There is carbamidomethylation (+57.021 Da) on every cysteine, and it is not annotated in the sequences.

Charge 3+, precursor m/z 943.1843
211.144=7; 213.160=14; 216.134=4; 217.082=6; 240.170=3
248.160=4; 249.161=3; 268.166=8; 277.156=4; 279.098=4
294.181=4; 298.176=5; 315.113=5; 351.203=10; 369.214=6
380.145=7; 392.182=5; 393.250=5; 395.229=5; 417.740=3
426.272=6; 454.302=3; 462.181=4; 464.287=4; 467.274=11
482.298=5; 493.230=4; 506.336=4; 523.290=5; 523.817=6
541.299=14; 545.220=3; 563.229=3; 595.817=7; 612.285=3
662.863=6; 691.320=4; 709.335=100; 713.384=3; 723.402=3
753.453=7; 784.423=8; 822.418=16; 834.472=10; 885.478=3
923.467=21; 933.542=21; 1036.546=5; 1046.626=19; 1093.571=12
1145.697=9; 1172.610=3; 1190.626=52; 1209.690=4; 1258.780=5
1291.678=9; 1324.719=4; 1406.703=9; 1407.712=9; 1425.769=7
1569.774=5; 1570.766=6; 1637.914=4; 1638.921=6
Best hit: LVPLSKDPPVVLYDTPGLTLPGCFTK (prob. 99%)
Elemental formula: C132H211N29O37S
Precursor error: +2.4 ppm
Bond coverage: 16 of 25
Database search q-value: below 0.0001
Organism: Leishmania tarentolae
Residues the ladder does not order: L1-V2, P3-D7, P8-V10, G22-C23, T25-K26
Peak labels:
211.144,int. PL
213.160,b2
216.134,int. SK
217.082,int. DT
248.160,y2
249.161,int. LY-CO
268.166,int. PGL
277.156,int. LY
279.098,int. YD
294.181,int. PPV
298.176,int. PLS
315.113,int. PGC
369.214,int. TPGL
380.145,int. YDT
392.182,int. LYD
393.250,int. PPVV
395.229,y3
426.272,int. PLSK
462.181,int. PGCF
482.298,int. PGLTL
493.230,int. LYDT
506.336,int. PPVVL
523.817,b10++
541.299,int. PLSKD
563.229,int. PGCFT
595.817,y11++
612.285,y5
691.320,y6-H2O
709.335,y6
753.453,b7
822.418,y7
923.467,y8
1036.546,y9
1046.626,b10
1093.571,y10
1145.697,b11
1172.610,y11-H2O
1190.626,y11
1258.780,b12
1291.678,y12
1406.703,y13
1407.712,y13 iso1
1569.774,y14
1570.766,y14 iso1
1637.914,b15
1638.921,b15 iso1

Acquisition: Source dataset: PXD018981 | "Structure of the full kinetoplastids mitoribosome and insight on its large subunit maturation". The study covers Leishmania tarentolae and Trypanosoma cruzi cruzi. Digested with trypsin. Instrument = Q Exactive; fragmentation = HCD.